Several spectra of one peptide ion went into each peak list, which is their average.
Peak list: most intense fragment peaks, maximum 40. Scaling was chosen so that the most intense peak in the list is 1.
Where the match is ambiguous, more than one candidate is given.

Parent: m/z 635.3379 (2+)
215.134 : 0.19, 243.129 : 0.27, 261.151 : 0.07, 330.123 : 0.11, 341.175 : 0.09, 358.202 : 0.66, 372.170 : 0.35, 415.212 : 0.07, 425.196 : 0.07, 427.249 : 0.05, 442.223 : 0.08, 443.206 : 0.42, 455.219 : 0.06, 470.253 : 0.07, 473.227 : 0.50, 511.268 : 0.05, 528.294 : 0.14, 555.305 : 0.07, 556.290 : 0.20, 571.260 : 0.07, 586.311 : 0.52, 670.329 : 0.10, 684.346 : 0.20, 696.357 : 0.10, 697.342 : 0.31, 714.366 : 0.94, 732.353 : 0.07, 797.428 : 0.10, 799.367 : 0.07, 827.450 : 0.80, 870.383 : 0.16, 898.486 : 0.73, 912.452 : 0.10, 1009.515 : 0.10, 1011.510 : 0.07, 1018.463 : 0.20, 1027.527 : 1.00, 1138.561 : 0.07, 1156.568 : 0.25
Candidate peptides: {"LEEALQIDPNK": "99%"}
Elemental formula: C55H92N14O20; Explained intensity: 90%; Backbone bonds with an ion: 9 of 10
Explained peaks:
  1027.53 y9
  714.37 y6
  827.45 y7
  898.49 y8
  358.20 y3
  586.31 y5
  473.23 y4
  443.21 b4
  372.17 b3
  697.34 y6-17
  243.13 b2
  1156.57 y10
  684.35 b6
  556.29 b5
  215.13 a2
  528.29 a5
  330.12 EEA internal
  696.36 y6-18
  1009.52 b9
  797.43 b7
  912.45 b8
  341.18 y3-17
  442.22 EALQ internal
  425.20 b4-18
  261.15 y2
  415.21 a4
  1138.56 y10-18
  470.25 LQID internal
  455.22 y4-18

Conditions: Sampled organism(s): Zea mays. Peptide fragmentation: CID.